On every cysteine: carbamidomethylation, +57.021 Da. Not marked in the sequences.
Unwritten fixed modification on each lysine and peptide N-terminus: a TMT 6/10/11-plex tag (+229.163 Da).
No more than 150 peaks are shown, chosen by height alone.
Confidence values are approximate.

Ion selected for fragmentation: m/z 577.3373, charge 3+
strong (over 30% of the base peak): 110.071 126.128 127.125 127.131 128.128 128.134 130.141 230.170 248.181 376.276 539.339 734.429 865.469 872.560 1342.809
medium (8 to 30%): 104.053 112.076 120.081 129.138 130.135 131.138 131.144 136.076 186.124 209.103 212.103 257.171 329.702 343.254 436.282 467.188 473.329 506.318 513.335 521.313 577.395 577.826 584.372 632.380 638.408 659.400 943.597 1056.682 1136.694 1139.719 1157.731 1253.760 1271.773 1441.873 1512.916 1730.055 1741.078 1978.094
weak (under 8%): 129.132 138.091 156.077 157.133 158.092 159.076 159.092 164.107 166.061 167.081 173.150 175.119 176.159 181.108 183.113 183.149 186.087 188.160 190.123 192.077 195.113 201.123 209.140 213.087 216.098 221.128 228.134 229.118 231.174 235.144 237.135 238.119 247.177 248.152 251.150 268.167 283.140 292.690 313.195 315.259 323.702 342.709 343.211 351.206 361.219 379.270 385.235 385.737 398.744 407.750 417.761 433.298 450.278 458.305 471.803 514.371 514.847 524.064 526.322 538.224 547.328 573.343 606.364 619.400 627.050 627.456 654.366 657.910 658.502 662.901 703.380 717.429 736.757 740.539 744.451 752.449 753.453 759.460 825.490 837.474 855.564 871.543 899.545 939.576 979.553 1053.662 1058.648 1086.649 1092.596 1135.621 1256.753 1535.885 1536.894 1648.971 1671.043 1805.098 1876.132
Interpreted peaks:
mz,ion
734.429,b4
376.276,y1
128.134,tag reporter
539.339,y2
230.170,whole tag
128.128,tag reporter
126.128,tag reporter
865.469,b5
127.125,tag reporter
127.131,tag reporter
130.141,tag reporter
130.135,tag reporter
131.144,tag reporter
131.138,tag reporter
129.138,tag reporter
104.053,imm(M)
136.076,imm(Y)
343.254,b1
506.318,b2
638.408,y3
619.400,b3
315.259,a1
752.449,y4
129.132,tag reporter
1092.596,b7
231.174,whole tag iso1
837.474,a5
979.553,y6-NH3
Proposed peptides:
#1 IYLDMLNVYK	very high
PTMs: only the fixed ones
Chemical formula: C76[13C]8H134N14[15N]2O20S
Calculated monoisotopic mass: 1728.9890 Da
Source protein: Exportin-1 (XPO1, O14980)
Location: 713-722
Neutral mass: 1728.990 Da

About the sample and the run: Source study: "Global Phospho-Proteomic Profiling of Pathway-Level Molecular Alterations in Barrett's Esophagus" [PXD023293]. Species of origin: Homo sapiens. The sample: material: esophageal biopsy; multiplexed: Barrett's esophagus, paired adjacent normal and non-Barrett's control biopsies. Digestion: trypsin. The instrument in this experiment was Q Exactive HF-X. Charge deconvolution was applied to those fragments whose charge was readable.